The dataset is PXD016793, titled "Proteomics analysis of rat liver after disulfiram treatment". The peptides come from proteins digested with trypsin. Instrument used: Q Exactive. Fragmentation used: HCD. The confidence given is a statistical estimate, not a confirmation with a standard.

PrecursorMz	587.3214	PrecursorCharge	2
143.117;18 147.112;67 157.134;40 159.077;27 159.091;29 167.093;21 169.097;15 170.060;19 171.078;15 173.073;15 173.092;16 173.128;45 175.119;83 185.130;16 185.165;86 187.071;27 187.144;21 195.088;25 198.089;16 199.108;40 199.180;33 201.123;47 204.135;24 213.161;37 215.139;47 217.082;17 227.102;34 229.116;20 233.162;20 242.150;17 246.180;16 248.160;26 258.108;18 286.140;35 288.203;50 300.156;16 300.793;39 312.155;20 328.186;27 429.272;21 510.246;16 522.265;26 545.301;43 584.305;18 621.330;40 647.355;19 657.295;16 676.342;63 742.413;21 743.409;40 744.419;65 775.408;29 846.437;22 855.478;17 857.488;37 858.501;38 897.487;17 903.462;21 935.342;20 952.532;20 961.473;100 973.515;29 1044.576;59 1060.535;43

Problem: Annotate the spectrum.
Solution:
* 175.119 = y1
* 288.203 = y2
* 545.301 = y5
* 676.342 = y6
* 775.408 = y7
* 846.437 = y8
* 961.473 = y9
* 1060.535 = y10
* 213.161 = b2
* 328.186 = b3
* 522.265 = y10-NH3^2
* 185.165 = a2
* 258.108 = GAE internal
* 286.140 = VDA internal

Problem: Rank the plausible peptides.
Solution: LVDAVMGAEIR 99%

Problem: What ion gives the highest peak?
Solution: Identity of m/z 961.473: y9 - the last 9 residues (DAVMGAEIR), charge 1+.

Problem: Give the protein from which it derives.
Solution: Protein deacetylase HDAC6 (Hdac6, A0A8I6GM68), residues 193 to 203.

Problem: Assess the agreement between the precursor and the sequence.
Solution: theoretical_mz=587.3184; error=+5.0 ppm.

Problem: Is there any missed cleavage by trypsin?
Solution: There are none.